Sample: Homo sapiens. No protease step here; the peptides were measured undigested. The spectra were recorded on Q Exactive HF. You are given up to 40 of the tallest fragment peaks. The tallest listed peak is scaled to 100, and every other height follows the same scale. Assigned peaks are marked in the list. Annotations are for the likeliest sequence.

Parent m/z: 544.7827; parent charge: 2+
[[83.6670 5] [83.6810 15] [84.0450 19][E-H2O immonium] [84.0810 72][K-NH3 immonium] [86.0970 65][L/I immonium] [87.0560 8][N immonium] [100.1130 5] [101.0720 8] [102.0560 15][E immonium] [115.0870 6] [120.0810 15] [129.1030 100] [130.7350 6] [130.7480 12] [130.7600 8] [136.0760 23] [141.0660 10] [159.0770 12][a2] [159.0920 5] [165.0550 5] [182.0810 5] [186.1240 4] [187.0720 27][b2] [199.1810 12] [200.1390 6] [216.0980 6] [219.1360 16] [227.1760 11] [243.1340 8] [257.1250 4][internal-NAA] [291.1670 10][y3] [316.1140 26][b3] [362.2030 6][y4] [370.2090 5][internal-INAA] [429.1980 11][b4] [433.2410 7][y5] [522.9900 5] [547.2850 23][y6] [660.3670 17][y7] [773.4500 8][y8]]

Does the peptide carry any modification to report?
Nope.

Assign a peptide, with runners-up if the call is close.
ADELINAAKGS
Probability correct: 0.99

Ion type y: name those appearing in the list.
y3, y4, y5, y6, y7 and y8.

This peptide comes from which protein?
Small ribosomal subunit protein uS7 (RPS5, P46782), residues 174 to 184.